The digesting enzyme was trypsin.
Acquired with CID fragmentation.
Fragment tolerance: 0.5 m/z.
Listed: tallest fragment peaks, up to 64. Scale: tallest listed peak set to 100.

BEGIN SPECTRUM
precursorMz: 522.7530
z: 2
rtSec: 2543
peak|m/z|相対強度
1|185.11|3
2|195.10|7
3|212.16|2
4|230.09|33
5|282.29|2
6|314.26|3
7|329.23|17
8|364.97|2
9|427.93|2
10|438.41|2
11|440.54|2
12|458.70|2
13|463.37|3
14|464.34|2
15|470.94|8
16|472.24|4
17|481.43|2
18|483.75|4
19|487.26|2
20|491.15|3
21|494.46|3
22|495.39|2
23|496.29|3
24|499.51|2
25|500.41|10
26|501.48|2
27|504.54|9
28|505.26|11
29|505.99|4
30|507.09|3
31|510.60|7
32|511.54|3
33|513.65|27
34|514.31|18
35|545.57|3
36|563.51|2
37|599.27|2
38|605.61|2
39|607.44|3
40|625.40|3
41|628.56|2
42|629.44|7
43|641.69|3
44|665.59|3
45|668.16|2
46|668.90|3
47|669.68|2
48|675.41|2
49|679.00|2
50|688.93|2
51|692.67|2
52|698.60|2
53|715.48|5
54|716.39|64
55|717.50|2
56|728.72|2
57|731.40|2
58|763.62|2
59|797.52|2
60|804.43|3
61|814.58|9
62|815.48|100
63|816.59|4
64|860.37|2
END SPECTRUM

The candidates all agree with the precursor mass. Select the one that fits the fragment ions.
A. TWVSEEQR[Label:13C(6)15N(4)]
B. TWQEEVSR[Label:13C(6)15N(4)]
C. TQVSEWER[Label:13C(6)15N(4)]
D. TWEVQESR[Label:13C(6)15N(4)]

Option C: TQVSEWER[Label:13C(6)15N(4)]. The b and y ion matches total 4 for A, 6 for B, 12 for C and 5 for D.

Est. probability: 99%
Fragment assignments:
* 185.11 = y1
* 314.26 = y2
* 500.41 = y3
* 629.44 = y4
* 716.39 = y5
* 815.48 = y6
* 230.09 = b2
* 329.23 = b3
* 731.40 = b6
* 860.37 = b7
* 212.16 = b2-H2O
* 513.65 = precursor-H2O++
* 501.48 = y3 M+1
* 717.50 = y5 M+1
* 816.59 = y6 M+1